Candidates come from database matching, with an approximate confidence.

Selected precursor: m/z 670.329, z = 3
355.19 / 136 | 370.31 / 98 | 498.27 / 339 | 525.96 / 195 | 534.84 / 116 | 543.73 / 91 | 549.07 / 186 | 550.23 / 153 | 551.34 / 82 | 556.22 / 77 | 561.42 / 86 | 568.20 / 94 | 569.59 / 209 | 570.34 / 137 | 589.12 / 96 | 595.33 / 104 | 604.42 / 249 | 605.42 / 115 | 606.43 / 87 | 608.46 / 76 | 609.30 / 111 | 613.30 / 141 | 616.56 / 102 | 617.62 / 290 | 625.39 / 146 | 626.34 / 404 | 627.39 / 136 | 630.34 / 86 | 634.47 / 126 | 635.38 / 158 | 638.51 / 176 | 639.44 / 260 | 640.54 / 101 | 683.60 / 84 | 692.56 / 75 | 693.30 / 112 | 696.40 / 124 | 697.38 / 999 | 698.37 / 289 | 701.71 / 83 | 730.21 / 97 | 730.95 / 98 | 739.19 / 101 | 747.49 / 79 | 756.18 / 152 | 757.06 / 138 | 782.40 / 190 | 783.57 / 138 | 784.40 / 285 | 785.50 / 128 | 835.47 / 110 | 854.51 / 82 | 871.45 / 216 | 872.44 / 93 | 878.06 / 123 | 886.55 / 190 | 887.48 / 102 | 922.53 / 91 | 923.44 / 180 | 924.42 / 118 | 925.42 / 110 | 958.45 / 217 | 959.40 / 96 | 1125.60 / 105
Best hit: AR[+10.0083]PSQFPEQSSSAQQNAR[+10.0083]
Confidence: confident, 99%
Modifications: a heavy SILAC label on R2 and a heavy SILAC label on R18
Chemical formula: C69[13C]12H129N21[15N]8O30
Theoretical neutral mass: 2007.9626 Da
Share of listed intensity explained: 40%
Backbone bonds with an ion: 8 of 17
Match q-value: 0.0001
Protein's organism: Homo sapiens
Observed mass: 2007.965 Da
Fragment ions: 370.31 = y3 +NAR[+10.0083], 498.27 = y4 +Q, 626.34 = y5 +Q, 784.40 = y7 +SA, 871.45 = y8 +S, 958.45 = y9 +S, 543.73 = y10^2 +Q, 886.55 = y16^2, 923.44 = b8, 613.30 = b11^2 +QSS, 692.56 = b13^2 +SA, 609.30 = y5-NH3, 747.49 = b14-H2O^2, 697.38 = y6 or b6, 627.39 = y5 iso1, 785.50 = y7 iso1, 872.44 = y8 iso1, 924.42 = b8 iso1, 959.40 = y9 iso1

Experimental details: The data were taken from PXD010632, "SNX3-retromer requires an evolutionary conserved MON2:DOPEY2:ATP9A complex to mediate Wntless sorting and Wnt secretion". The specimen is from Homo sapiens. The sample: strain: RPE-1; material: cell lysate; extract: GFP nanotrap immunoprecipitation; silac channels: GFP (light), GFP-SNX3 (medium), GFP-SNX12 (heavy). Digestion of the proteins employed trypsin. Recorded with CID fragmentation (instrument: LTQ Orbitrap Velos). Low-resolution MS/MS; allow 0.5 m/z on fragment masses.